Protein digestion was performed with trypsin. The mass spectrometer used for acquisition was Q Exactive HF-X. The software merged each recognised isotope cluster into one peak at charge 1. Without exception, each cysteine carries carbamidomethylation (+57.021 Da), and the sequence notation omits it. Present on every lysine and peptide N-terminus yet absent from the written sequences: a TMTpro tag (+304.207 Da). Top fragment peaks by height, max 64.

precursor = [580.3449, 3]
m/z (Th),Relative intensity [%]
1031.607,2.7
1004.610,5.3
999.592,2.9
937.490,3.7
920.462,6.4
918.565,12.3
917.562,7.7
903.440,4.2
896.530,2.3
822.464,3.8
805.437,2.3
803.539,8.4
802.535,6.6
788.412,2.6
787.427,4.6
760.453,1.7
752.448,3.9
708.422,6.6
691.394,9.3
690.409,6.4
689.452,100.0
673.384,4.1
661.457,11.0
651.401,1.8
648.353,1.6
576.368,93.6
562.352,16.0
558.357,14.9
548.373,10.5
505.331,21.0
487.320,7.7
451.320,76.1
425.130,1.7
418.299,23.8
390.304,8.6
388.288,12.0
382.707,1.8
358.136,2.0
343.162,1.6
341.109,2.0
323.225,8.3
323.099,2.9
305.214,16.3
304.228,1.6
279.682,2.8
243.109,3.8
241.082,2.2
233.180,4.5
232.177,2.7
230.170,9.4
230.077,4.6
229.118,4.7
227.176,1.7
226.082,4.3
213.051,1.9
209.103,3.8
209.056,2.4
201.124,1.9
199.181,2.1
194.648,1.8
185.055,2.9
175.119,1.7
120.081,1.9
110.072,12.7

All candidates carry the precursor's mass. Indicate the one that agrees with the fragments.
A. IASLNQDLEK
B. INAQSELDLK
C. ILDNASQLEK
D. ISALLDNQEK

D, peptide ISALLDNQEK. Matches (b and y ions) = 4 for A, 2 for B, 3 for C and 11 for D.

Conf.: 0.99
Fragment matches: 199.181 is internal LL-CO, 201.124 is internal LD-CO, 227.176 is internal LL, 229.118 is internal LD, 230.077 is internal DN, 243.109 is internal NQ, 305.214 is whole tag, 343.162 is internal LDN, 358.136 is internal DNQ, 390.304 is a1, 418.299 is b1, 451.320 is y1, 487.320 is b2-H2O, 505.331 is b2, 548.373 is a3, 558.357 is b3-H2O, 562.352 is y2-H2O, 576.368 is b3, 661.457 is a4, 689.452 is b4, 690.409 is y3-H2O, 691.394 is y3-NH3, 708.422 is y3, 802.535 is b5, 805.437 is y4-NH3, 822.464 is y4, 917.562 is b6, 920.462 is y5-NH3, 937.490 is y5, 1031.607 is b7